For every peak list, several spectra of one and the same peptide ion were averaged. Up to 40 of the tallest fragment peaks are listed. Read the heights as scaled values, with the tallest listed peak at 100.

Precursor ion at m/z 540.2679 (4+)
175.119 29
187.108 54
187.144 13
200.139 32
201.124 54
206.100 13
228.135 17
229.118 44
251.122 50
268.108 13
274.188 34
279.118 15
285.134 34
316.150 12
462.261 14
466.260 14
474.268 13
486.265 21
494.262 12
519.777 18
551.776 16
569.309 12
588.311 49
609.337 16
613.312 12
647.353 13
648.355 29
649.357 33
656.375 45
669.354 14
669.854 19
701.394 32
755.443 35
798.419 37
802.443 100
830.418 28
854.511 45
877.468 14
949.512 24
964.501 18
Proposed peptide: DVFHPVFDVDQQGRPVM(+15.99)R
Probability correct: 60%
Peak annotations:
175.119 → y(1)
494.262 → y(8)²⁺
551.776 → y(9)²⁺
830.418 → y(14)²⁺
251.122 → y(4)-NH3²⁺
462.261 → y(8)-CH4SO²⁺
519.777 → y(9)-CH4SO²⁺
798.419 → y(14)-CH4SO²⁺
187.108 → a(2)

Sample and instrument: The biological source of the sample is Escherichia coli. Tandem mass spectra were obtained by HCD.